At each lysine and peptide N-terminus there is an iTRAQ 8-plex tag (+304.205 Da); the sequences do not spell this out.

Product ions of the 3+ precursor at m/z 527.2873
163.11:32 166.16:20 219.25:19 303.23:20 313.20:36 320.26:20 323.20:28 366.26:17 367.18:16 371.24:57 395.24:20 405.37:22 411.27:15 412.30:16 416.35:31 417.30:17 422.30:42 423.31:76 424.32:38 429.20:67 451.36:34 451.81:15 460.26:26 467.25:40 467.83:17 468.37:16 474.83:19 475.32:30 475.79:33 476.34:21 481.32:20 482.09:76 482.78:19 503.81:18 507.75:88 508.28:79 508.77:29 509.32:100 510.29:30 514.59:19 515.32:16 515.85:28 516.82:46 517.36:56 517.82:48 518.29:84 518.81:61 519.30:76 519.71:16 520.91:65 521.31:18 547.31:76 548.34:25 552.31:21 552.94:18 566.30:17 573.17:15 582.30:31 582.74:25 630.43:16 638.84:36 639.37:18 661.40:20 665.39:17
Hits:
  IQN(deam)AGGSVMIQR isolated at M+1, moderate
  IQ(deam)NAGGSVMIQ(deam)R, very weak
Labelled peaks for the first candidate: 303.23 y(2) +QR, 416.35 y(3) +I, 547.31 y(4) +M, 661.40 b(3) +IQN(deam), 467.25 b(7)++, 516.82 b(8)++ +V, 582.30 b(9)++ +M, 638.84 b(10)++ +I, 518.29 a(2), 520.91 p-H2O+++, 548.34 y(4) isotope

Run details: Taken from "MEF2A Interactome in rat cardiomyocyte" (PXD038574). The sample comes from Rattus norvegicus. Recorded for this sample: strain: Sprague Dawley; material: primary neonatal cardiomyocytes; treatment: anti-Flag immunoprecipitation; medium: DMEM/F12 with 10% fetal bovine serum; mixed conditions: 3 Flag-MEF2A transfected and 3 non-transfected control IPs. Peptides were generated by digestion with trypsin. Instrument = Orbitrap Fusion; fragmentation = CID. Expect fragment mass errors of up to 0.5 m/z.